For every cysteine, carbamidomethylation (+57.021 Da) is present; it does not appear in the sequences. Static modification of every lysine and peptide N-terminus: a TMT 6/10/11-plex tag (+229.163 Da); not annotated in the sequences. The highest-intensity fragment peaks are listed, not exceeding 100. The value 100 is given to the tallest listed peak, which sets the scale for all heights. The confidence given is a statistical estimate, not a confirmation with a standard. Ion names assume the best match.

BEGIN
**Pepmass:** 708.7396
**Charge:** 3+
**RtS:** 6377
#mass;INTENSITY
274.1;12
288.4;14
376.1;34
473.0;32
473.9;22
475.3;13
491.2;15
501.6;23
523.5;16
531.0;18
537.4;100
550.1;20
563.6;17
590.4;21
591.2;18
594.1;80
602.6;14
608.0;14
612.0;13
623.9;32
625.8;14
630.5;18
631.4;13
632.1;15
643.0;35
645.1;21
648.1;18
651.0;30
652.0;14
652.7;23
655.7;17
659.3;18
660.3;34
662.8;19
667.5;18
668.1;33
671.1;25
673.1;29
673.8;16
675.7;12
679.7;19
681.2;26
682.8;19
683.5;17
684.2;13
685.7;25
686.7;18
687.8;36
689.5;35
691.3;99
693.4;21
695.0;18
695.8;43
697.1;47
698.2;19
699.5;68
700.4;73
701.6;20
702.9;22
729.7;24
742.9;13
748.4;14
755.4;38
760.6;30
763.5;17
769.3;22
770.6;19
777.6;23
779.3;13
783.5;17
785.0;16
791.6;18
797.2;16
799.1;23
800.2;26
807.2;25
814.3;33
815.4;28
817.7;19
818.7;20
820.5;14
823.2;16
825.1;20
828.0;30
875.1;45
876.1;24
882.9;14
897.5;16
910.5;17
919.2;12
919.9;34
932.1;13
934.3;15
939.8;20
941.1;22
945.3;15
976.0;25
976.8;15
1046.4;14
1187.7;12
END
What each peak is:
| m/z | ion |
|---|---|
| 288.4 | y2+ |
| 537.4 | b9++ |
| 590.4 | y11++ |
| 594.1 | b10++ |
| 699.5 | b12-H2O++ |
| 702.9 | p-H2O+++ |
| 814.3 | b14++ or b6+ |
| 919.2 | b16++ |
Suggested sequence: SALTLVMGALDNPNPILR (probable)
Molecular formula: C91[13C]4H163N24[15N]O27S
Monoisotopic mass: 2123.1976 Da
Precursor error: -0.3 ppm
Cleavages seen: 4 of 17
Observed mass: 2123.197 Da

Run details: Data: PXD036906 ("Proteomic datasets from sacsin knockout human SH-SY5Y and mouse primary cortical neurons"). Organism(s): Mus musculus. Proteins were proteolysed with trypsin. The method of fragmentation was CID. Fragment masses are of low resolution, good to about 0.5 m/z.